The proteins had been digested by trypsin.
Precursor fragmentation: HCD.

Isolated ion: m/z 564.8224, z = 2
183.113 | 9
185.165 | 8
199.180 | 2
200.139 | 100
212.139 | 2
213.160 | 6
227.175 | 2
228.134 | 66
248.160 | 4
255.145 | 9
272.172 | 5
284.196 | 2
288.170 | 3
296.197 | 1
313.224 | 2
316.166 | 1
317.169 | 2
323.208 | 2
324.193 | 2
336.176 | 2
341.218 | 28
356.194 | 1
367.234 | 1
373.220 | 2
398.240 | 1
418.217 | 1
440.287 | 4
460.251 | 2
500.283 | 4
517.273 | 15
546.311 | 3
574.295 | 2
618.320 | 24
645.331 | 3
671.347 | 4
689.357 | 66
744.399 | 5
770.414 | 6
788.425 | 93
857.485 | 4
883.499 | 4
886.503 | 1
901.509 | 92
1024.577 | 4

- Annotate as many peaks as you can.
  y2: 272.172
y3: 373.220
y4: 460.251
y5: 517.273
y6: 618.320
y7: 689.357
y8: 788.425
y9: 901.509
b2: 228.134
b3: 341.218
b4: 440.287
y2-NH3: 255.145
y3-NH3: 356.194
y7-H2O: 671.347
y7-H2O++: 336.176
y8-H2O: 770.414
y9-H2O: 883.499
b3-H2O: 323.208
b3-NH3: 324.193
a2: 200.139
a3: 313.224
int(IV-CO): 185.165
int(II-CO): 199.180
int(IV): 213.160
int(II): 227.175
int(IVA): 284.196

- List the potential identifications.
    NIIVATGSTPR 0.99

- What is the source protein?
  Dihydrolipoyl dehydrogenase (lpd, Q8KCW2), residues 144 to 154.

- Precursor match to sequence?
  Against the calculated m/z of 564.8222, the error is +0.3 ppm.

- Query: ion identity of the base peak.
  That peak, m/z 200.139, is a2: the first 2 residues (NI), charge 1+, minus CO.